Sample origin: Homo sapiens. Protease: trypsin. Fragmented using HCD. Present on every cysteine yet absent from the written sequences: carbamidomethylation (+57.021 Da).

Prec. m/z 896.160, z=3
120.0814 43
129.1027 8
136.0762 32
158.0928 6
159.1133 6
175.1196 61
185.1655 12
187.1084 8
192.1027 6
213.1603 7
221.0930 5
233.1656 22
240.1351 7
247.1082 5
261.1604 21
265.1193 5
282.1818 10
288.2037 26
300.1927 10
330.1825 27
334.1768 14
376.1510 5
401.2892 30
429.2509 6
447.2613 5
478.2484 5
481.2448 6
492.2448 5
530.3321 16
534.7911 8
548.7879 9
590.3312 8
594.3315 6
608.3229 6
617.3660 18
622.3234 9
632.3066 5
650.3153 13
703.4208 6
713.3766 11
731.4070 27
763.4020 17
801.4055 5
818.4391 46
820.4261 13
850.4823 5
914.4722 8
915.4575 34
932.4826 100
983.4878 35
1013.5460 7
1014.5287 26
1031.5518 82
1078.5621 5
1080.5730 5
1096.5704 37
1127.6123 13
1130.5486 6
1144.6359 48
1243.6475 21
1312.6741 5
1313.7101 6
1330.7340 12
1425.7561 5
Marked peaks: [(175.1196, "y1+ +R"), (288.2037, "y2+ +I"), (401.2892, "y3+ +L"), (530.3321, "y4+ +E"), (617.3660, "y5+ +S"), (731.4070, "y6+ +N"), (818.4391, "y7+ +S"), (932.4826, "y8+ +N"), (1031.5518, "y9+ +V"), (1144.6359, "y10+ +L"), (1330.7340, "y12+ +SV"), (265.1193, "b2+ +YT"), (650.3153, "b5+ +EKQ"), (763.4020, "b6+ +I"), (820.4261, "b7+ +G"), (983.4878, "b8+ +Y"), (492.2448, "b8++"), (1096.5704, "b9+ +L"), (548.7879, "b9++"), (1243.6475, "b10+ +F"), (622.3234, "b10++"), (158.0928, "y1-NH3+"), (801.4055, "y7-NH3+"), (914.4722, "y8-H2O+"), (915.4575, "y8-NH3+"), (1013.5460, "y9-H2O+"), (1014.5287, "y9-NH3+"), (1127.6123, "y10-NH3+"), (1313.7101, "y12-NH3+"), (247.1082, "b2-H2O+"), (376.1510, "b3-H2O+"), (632.3066, "b5-H2O+"), (1078.5621, "b9-H2O+"), (1425.7561, "b12-H2O+"), (713.3766, "b12-H2O++"), (159.1133, "SV-CO internal"), (185.1655, "VL-CO internal"), (187.1084, "SV internal"), (213.1603, "VL internal"), (221.0930, "GY internal"), (233.1656, "LF-CO internal"), (261.1604, "LF internal"), (282.1818, "ISV-H2O internal"), (300.1927, "ISV internal"), (334.1768, "IGY internal"), (447.2613, "IGYL internal"), (481.2448, "GYLF internal"), (120.0814, "imm F"), (136.0762, "imm Y")]
Top candidate: YTEKQIGYLFISVLVNSNSELIR - near certain, 99%
Mods: none; Monoisotopic mass: 2685.4378 Da; Intensity explained: 89%; Bond coverage: 18 of 22; Precursor neutral mass: 2685.458 Da; Stretches of unproven order: Y1-T2, E3-Q5, S12-V13